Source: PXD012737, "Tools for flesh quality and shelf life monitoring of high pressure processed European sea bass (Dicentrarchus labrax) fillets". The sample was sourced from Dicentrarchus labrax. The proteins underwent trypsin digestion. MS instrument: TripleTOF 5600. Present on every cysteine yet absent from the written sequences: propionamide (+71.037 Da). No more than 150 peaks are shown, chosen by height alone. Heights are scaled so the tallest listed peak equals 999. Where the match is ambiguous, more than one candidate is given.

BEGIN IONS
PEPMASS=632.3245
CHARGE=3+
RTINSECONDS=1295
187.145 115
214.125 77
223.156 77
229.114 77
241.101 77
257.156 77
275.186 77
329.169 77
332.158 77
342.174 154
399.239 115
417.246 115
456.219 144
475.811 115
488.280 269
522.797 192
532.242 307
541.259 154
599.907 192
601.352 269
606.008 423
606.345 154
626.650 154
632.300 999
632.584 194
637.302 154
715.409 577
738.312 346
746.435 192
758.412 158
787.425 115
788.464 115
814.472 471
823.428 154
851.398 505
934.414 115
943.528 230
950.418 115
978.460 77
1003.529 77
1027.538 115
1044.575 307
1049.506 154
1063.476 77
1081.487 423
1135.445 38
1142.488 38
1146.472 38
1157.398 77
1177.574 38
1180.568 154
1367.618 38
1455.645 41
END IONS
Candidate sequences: {"IHNNDSGLTEVNLNNIK": "90%"}
Modified residues: none; Molecular formula: C79H131N25O29; Theoretical neutral mass: 1893.9545 Da; Matched intensity: 48%; Bonds covered: 6 of 16; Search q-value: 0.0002; Protein match: Tropomodulin 4 (muscle) (tmod4, A0A8C4GUE0); Residues: 185-201; Species: Dicentrarchus labrax
Ion assignments: 223.156 (a2); 342.174 (internal NLN); 456.219 (internal NLNN); 488.280 (y4); 522.797 (y9²⁺); 532.242 (b10-H2O²⁺); 541.259 (b10²⁺); 626.650 (prec-NH3³⁺); 715.409 (y6); 738.312 (b7); 814.472 (y7); 851.398 (b8); 943.528 (y8); 1027.538 (y9-NH3); 1044.575 (y9); 1063.476 (b10-H2O); 1081.487 (b10); 1180.568 (b11)